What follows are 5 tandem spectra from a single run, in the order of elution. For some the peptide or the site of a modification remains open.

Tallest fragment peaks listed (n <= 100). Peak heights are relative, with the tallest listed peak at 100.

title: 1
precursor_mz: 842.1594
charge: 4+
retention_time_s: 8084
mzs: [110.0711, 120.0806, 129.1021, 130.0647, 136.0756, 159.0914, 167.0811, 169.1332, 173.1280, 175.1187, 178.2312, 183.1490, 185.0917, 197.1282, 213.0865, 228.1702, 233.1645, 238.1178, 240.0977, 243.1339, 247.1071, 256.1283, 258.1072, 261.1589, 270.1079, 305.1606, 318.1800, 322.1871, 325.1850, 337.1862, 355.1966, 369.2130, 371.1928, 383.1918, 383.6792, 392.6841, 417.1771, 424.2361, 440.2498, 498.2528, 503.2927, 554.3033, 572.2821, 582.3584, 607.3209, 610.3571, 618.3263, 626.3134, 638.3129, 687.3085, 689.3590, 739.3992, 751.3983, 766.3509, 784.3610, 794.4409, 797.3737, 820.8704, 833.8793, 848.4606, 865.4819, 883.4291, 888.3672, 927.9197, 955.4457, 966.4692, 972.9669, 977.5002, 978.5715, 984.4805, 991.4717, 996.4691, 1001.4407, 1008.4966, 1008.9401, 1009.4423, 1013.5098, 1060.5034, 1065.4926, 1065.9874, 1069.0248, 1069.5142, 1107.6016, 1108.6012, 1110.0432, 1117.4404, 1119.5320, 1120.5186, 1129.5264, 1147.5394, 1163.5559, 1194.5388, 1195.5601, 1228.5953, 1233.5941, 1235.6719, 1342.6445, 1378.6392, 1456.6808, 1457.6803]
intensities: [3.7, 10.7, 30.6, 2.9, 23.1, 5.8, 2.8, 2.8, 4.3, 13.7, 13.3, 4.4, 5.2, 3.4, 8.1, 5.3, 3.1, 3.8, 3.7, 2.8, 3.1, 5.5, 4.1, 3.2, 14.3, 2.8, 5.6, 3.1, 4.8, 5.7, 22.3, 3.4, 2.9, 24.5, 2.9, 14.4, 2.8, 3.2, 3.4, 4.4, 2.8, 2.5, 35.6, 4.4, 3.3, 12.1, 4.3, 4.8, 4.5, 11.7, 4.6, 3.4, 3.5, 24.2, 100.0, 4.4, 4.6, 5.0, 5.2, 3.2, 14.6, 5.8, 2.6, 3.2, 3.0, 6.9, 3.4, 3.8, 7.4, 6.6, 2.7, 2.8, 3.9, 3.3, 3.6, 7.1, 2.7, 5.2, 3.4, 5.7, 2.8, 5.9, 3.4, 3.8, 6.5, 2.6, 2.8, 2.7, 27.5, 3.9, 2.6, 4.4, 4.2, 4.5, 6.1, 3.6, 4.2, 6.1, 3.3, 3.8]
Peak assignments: 110.0711 is immonium H; 120.0806 is immonium F; 136.0756 is immonium Y; 167.0811 is PS-H2O internal; 169.1332 is VP-CO internal; 175.1187 is y1; 185.0917 is PS internal; 197.1282 is VP internal; 213.0865 is PD internal; 228.1702 is b2; 238.1178 is PSA-H2O internal; 240.0977 is EQ-H2O internal; 243.1339 is LE internal; 256.1283 is PSA internal; 258.1072 is EQ internal; 270.1079 is PDG internal; 305.1606 is y2-NH3; 322.1871 is y2; 355.1966 is GLPS internal; 369.2130 is LPSA internal; 371.1928 is LEQ internal; 383.1918 is PDGL internal; 383.6792 is y6-H2O++; 392.6841 is y6++; 424.2361 is b9-H2O++; 440.2498 is b4; 498.2528 is PSALE internal; 554.3033 is b11++; 572.2821 is y4; 582.3584 is a6; 610.3571 is b6; 618.3263 is b12++; 626.3134 is PSALEQ internal; 687.3085 is y5; 766.3509 is y6-H2O; 784.3610 is y6; 794.4409 is b8; 848.4606 is b9-NH3; 865.4819 is b9; 883.4291 is y7; 927.9197 is y15++; 966.4692 is y8-H2O; 978.5715 is b10; 984.4805 is y8; 1009.4423 is y16++; 1060.5034 is b19++; 1065.9874 is y17++; 1107.6016 is b11; 1108.6012 is b11 isotope; 1110.0432 is b20++; 1129.5264 is y9-H2O; 1147.5394 is y9; 1194.5388 is y19++; 1228.5953 is y10-H2O; 1233.5941 is b22-NH3++; 1235.6719 is b12; 1342.6445 is y11-H2O; 1378.6392 is y23++; 1457.6803 is y12
Matches:
1) KVPDGLPSALEQLYMEHN[-17.0265]NVYTVPDSYFR | 40%
2) KVPDGLPSALEQLYMEHNN[-17.0265]VYTVPDSYFR | 35%
3) none of these | 25%
Too few site-determining ions to place the modification firmly.

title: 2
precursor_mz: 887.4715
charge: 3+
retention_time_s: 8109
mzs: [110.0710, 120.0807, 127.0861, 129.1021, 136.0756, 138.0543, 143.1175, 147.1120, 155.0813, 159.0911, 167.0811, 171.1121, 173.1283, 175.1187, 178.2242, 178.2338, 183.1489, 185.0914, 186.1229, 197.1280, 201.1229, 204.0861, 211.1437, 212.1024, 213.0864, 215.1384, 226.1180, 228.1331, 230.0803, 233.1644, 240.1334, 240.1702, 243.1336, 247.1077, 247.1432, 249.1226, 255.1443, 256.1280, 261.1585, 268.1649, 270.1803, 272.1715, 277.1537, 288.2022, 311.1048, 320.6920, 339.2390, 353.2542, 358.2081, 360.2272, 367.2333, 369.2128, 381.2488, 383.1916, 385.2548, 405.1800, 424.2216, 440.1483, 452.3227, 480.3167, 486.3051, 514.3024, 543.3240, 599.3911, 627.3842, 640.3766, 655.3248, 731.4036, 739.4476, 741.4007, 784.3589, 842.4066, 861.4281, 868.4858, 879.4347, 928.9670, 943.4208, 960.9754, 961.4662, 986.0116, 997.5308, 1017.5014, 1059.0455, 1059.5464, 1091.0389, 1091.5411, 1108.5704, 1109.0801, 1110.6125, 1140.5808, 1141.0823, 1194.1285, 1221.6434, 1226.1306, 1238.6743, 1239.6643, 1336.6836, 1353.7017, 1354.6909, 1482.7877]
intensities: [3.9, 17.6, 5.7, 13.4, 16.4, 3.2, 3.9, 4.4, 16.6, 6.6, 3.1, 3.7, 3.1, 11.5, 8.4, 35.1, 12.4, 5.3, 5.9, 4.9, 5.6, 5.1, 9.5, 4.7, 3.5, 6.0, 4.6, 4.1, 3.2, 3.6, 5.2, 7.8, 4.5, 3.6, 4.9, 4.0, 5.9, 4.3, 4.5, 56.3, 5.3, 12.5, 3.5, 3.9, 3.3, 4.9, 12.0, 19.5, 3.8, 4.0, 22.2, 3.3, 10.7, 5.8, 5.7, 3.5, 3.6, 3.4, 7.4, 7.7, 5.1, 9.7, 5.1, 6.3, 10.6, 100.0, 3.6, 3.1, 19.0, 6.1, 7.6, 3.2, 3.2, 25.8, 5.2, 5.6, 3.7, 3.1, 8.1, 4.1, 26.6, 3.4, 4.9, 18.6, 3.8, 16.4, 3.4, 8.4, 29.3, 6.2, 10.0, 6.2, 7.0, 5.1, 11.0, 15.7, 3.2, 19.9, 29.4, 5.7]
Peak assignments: 120.0807 is immonium F; 127.0861 is PG-CO internal; 136.0756 is immonium Y; 143.1175 is GL-CO internal; 155.0813 is PG internal; 167.0811 is PS-H2O internal; 171.1121 is GL internal; 175.1187 is y1; 183.1489 is a2; 185.0914 is PS internal; 197.1280 is VP internal; 211.1437 is b2; 215.1384 is LE-CO internal; 233.1644 is FL-CO internal; 240.1702 is a3; 243.1336 is LE internal; 247.1432 is VF internal; 255.1443 is y2-NH3; 256.1280 is PSA internal; 261.1585 is FL internal; 268.1649 is b3; 270.1803 is GLV internal; 272.1715 is y2; 277.1537 is LY internal; 311.1048 is YM[+15.9949] internal; 320.6920 is y6++; 353.2542 is a4; 360.2272 is LVF internal; 367.2333 is PGLV internal; 369.2128 is PSAL internal; 381.2488 is b4; 385.2548 is y3; 405.1800 is M[+15.9949]EK internal; 424.2216 is FLY internal; 440.1483 is YM[+15.9949]E internal; 452.3227 is a5; 480.3167 is b5; 514.3024 is PGLVF internal; 543.3240 is y5; 599.3911 is a6; 627.3842 is b6; 640.3766 is y6; 739.4476 is y7; 741.4007 is y13++; 868.4858 is y8; 879.4347 is y15++; 928.9670 is y16-CH4SO++; 960.9754 is y16++; 997.5308 is y9; 1059.0455 is y18-CH4SO++; 1059.5464 is b18++; 1091.0389 is y18++; 1110.6125 is y10; 1140.5808 is y19++; 1141.0823 is y19++ isotope; 1221.6434 is y11-NH3; 1238.6743 is y11; 1336.6836 is y12-NH3; 1353.7017 is y12
Matches:
1) LPGLVFLYM[+15.9949]EKN[+0.9840]QLEEVPSALPR | 80%
2) LPGLVFLYM[+15.9949]EKNQ[+0.9840]LEEVPSALPR | 15%
Too few site-determining ions to place the modification firmly.
Protein match: Prolargin (PRELP, P51888); Position in protein: 149-171

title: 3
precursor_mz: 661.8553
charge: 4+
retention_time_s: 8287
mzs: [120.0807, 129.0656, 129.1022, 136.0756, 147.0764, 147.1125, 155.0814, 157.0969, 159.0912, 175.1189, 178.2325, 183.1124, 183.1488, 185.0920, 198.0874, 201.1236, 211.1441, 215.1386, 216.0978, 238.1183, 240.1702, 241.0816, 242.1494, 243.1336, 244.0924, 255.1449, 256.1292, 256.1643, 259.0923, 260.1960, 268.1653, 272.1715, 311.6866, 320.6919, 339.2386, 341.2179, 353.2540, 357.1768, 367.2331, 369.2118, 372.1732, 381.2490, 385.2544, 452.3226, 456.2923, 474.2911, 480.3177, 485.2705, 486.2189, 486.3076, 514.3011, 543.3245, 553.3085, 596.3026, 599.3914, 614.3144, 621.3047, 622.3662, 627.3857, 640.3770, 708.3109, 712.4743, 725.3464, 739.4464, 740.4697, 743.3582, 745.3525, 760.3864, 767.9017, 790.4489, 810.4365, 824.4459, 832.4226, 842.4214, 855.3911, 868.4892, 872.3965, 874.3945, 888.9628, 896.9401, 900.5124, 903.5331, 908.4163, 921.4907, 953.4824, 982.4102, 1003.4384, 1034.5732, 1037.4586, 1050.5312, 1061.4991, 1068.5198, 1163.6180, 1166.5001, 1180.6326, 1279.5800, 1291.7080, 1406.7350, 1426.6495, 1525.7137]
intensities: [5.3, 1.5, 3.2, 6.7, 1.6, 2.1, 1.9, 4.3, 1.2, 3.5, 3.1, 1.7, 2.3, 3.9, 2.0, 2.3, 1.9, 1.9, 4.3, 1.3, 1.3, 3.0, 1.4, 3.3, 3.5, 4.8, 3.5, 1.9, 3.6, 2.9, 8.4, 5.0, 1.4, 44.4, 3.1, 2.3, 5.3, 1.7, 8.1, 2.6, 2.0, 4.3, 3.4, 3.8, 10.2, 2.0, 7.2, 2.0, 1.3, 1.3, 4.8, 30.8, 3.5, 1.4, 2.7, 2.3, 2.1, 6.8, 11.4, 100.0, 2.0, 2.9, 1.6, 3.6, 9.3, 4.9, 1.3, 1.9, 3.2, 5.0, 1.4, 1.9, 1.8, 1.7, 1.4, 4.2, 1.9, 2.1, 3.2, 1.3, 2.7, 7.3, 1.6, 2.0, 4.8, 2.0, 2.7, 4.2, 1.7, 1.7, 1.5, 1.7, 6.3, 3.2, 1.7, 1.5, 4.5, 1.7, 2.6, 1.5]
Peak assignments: 120.0807 is immonium F; 136.0756 is immonium Y; 155.0814 is PG internal; 157.0969 is PS-CO internal; 175.1189 is y1; 183.1488 is a2; 185.0920 is PS internal; 211.1441 is b2; 215.1386 is LE-CO internal; 216.0978 is N[+0.9840]Q-CO internal; 238.1183 is PSA-H2O internal; 240.1702 is a3; 241.0816 is EE-H2O internal; 242.1494 is QL internal; 243.1336 is LE internal; 244.0924 is N[+0.9840]Q internal; 255.1449 is y2-NH3; 256.1292 is PSA internal; 259.0923 is EE internal; 268.1653 is b3; 272.1715 is y2; 311.6866 is y6-H2O++; 320.6919 is y6++; 353.2540 is a4; 357.1768 is N[+0.9840]QL internal; 367.2331 is PGLV internal; 369.2118 is PSAL internal; 372.1732 is LEE internal; 381.2490 is b4; 385.2544 is y3; 452.3226 is a5; 456.2923 is y4; 480.3177 is b5; 485.2705 is KN[+0.9840]QL internal; 486.2189 is N[+0.9840]QLE internal; 514.3011 is PGLVF internal; 543.3245 is y5; 599.3914 is a6; 622.3662 is y6-H2O; 627.3857 is b6; 640.3770 is y6; 712.4743 is a7; 739.4464 is y7; 740.4697 is b7; 767.9017 is b13++; 824.4459 is b14++; 868.4892 is y8; 888.9628 is b15++; 903.5331 is b8; 953.4824 is b16++; 1034.5732 is b9; 1163.6180 is b10; 1291.7080 is b11; 1406.7350 is b12
Matches:
1) LPGLVFLYMEKN[+0.9840]QLEEVPSALPR | 80%
2) LPGLVFLYMEKNQ[+0.9840]LEEVPSALPR | 10%
Too few site-determining ions to place the modification firmly.
Protein match: Prolargin (PRELP, P51888); Position in protein: 149-171

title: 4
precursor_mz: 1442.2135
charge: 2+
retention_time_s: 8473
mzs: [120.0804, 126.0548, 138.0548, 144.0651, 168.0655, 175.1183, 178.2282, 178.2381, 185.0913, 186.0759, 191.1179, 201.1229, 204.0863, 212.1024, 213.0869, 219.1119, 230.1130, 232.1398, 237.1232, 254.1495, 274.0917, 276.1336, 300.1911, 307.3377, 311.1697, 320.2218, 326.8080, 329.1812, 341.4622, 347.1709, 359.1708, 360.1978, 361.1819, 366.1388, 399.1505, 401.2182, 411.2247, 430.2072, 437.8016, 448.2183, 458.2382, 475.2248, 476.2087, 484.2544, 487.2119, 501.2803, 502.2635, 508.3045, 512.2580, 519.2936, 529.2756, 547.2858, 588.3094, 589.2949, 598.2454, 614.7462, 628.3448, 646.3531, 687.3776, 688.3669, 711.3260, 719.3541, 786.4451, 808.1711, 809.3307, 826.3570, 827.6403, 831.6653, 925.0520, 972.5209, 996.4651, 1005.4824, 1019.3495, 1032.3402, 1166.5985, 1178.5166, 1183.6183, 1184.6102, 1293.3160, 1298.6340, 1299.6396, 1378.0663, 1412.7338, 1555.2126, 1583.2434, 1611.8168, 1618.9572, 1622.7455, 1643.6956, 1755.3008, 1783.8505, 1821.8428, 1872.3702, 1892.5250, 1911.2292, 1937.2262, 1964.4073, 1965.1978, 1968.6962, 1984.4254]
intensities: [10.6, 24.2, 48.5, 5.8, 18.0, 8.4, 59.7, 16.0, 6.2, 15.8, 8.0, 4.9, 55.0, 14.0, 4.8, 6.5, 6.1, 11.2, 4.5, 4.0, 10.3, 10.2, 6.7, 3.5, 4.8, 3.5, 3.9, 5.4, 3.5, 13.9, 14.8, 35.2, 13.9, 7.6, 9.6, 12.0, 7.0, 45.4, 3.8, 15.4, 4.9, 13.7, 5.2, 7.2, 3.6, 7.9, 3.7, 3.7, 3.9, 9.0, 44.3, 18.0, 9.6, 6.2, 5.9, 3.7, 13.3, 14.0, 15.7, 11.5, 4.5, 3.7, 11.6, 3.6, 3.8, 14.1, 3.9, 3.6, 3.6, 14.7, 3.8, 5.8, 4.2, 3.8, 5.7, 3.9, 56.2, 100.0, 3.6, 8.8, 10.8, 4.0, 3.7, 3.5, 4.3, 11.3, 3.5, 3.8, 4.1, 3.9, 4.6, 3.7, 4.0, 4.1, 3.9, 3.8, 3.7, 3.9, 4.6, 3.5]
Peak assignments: 120.0804 is immonium F; 175.1183 is y1; 185.0913 is DP-CO internal; 191.1179 is a2; 201.1229 is TV internal; 212.1024 is QT-H2O internal; 213.0869 is DP internal; 219.1119 is b2; 230.1130 is QT internal; 232.1398 is y2; 276.1336 is FQ internal; 300.1911 is TVV internal; 311.1697 is QTV-H2O internal; 329.1812 is QTV internal; 347.1709 is b3; 360.1978 is y3; 399.1505 is DPEG internal; 430.2072 is b4-H2O; 448.2183 is b4; 475.2248 is y4; 519.2936 is a5; 529.2756 is b5-H2O; 547.2858 is b5; 588.3094 is y5; 598.2454 is PEGDAQ internal; 628.3448 is b6-H2O; 646.3531 is b6; 687.3776 is y6; 786.4451 is y7; 972.5209 is y8; 996.4651 is y18-H2O++; 1005.4824 is y18++; 1184.6102 is y10; 1299.6396 is y11; 1611.8168 is y14; 1783.8505 is y16
Matches:
1) AFQTVVLDPEGDAQIDPN[+0.9840]WVVLN[+0.9840]QGR | 55%
2) AFQTVVLDPEGDAQ[+0.9840]IDPNWVVLN[+0.9840]QGR | 15%
3) AFQTVVLDPEGDAQIDPN[+0.9840]WVVLNQ[+0.9840]GR | 15%
Too few site-determining ions to place the modification firmly.
Protein match: Cartilage oligomeric matrix protein (COMP, P49747); Position in protein: 533-558

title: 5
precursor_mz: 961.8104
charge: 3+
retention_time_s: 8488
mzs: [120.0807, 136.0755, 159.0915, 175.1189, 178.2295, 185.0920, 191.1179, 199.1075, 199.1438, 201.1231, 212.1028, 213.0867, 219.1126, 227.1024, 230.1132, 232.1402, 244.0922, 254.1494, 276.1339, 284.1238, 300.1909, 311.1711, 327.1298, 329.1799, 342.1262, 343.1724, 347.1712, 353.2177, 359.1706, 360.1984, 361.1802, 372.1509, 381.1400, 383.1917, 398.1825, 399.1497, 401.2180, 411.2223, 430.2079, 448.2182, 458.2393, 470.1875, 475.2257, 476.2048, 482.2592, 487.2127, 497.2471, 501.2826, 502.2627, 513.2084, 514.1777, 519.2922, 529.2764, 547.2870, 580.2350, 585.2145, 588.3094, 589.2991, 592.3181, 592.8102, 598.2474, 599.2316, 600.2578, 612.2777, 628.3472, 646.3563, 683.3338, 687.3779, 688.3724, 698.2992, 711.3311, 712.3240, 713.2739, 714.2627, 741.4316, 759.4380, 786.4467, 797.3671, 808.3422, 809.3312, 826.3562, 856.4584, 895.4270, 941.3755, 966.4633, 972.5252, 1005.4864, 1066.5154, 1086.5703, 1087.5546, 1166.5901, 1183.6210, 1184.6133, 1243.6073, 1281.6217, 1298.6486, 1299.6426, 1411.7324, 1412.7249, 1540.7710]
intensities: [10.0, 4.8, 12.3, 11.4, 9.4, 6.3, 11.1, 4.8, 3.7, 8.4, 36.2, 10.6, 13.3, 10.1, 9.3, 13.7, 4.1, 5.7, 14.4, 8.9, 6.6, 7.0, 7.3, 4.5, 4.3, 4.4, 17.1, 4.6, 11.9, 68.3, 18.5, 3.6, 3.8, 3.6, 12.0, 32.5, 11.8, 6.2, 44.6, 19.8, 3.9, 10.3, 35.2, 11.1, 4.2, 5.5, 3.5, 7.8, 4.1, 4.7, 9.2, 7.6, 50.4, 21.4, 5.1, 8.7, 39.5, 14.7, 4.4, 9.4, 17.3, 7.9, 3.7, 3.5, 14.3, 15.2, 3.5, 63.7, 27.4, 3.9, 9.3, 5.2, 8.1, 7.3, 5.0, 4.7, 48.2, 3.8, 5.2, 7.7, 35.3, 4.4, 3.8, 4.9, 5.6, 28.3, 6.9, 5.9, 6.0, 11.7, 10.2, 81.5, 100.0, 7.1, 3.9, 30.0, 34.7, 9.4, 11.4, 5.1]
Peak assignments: 120.0807 is immonium F; 159.0915 is immonium W; 175.1189 is y1; 185.0920 is DP-CO internal; 191.1179 is a2; 199.1075 is PE-CO internal; 199.1438 is VV internal; 201.1231 is TV internal; 212.1028 is PN internal; 213.0867 is DP internal; 219.1126 is b2; 227.1024 is PE internal; 230.1132 is QT internal; 232.1402 is y2; 244.0922 is N[+0.9840]Q internal; 276.1339 is FQ internal; 284.1238 is PEG internal; 300.1909 is TVV internal; 311.1711 is QTV-H2O internal; 327.1298 is DPN internal; 329.1799 is QTV internal; 343.1724 is y3-NH3; 347.1712 is b3; 360.1984 is y3; 398.1825 is PNW internal; 399.1497 is DPEG internal; 430.2079 is b4-H2O; 448.2182 is b4; 470.1875 is PEGDA internal; 475.2257 is y4; 497.2471 is PNWV internal; 513.2084 is DPNW internal; 519.2922 is a5; 529.2764 is b5-H2O; 547.2870 is b5; 588.3094 is y5; 592.3181 is y10++; 599.2316 is PEGDAQ[+0.9840] internal; 628.3472 is b6-H2O; 646.3563 is b6; 687.3779 is y6; 741.4316 is b7-H2O; 759.4380 is b7; 786.4467 is y7; 856.4584 is b8-H2O; 972.5252 is y8; 1005.4864 is y18++; 1086.5703 is y9; 1166.5901 is y10-NH3; 1183.6210 is y10; 1281.6217 is y11-NH3; 1298.6486 is y11; 1299.6426 is y11 isotope; 1411.7324 is y12; 1412.7249 is y12 isotope; 1540.7710 is y13
Matches:
1) AFQTVVLDPEGDAQ[+0.9840]IDPNWVVLN[+0.9840]QGR | 80%
2) AFQTVVLDPEGDAQ[+0.9840]IDPNWVVLNQ[+0.9840]GR | 10%
Too few site-determining ions to place the modification firmly.
Protein match: Cartilage oligomeric matrix protein (COMP, P49747); Position in protein: 533-558

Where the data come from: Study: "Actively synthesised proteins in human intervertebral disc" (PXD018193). The specimen is from Homo sapiens. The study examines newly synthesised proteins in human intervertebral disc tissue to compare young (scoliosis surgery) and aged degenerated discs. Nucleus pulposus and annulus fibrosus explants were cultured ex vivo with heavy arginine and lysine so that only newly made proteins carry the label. Recorded for this sample: material: annulus fibrosus; treatment: ex vivo explant culture with heavy arginine and lysine in hypoxia (1% oxygen); time: 7 days; medium: arginine- and lysine-free alpha-MEM with 10% dialysed FBS, Arg6 and Lys4. The enzyme used for digestion was trypsin. How were the spectra acquired? On Orbitrap Fusion Lumos, using HCD.